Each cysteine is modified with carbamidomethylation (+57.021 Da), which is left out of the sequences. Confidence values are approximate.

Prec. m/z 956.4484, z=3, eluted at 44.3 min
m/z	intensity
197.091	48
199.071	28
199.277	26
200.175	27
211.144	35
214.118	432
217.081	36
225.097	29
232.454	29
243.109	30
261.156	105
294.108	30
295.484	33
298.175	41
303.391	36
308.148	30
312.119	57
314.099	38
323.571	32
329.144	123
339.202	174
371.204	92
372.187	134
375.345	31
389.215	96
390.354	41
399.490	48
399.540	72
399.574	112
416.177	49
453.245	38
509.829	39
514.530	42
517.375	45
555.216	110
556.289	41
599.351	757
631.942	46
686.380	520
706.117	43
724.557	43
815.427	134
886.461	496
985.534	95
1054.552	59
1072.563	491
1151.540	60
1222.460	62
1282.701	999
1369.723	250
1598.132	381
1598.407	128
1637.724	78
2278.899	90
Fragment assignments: y2 +NK 261.16, y3 +Q 389.22, y5 +PI 599.35, y6 +S 686.38, y7 +E 815.43, y8 +A 886.46, y9 +V 985.53, y10 +S 1072.56, y12 +PI 1282.70, y13 +S 1369.72, b2 +NV 214.12, b3 +D 329.14, b4 +S 416.18, y3-18 371.20, y3-17 372.19, y10-18 1054.55, b2-17 197.09, b3-17 312.12, internal SE-18 199.07, internal PI 211.14, internal SE 217.08, internal HS 225.10, internal QN 243.11, internal SPI 298.18, internal PIQ 339.20, internal PIQN 453.25
Peptide candidates: {"NVDSEGDQSVSENHSPISVAESPIQNK": 0.99}
Modifications: none
Formula: C117H187N35O49
Observed mass: 2866.323 Da
Residues whose order the peaks leave open: N1-V2, E5-H14, P16-I17, P23-I24, N26-K27

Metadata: Organism(s): Schistosoma mansoni. The sample: material: esophageal fragment of adult worm; time: adult, 45 days after mouse infection. The peptides result from digestion with trypsin. The peptides were measured on Q Exactive HF.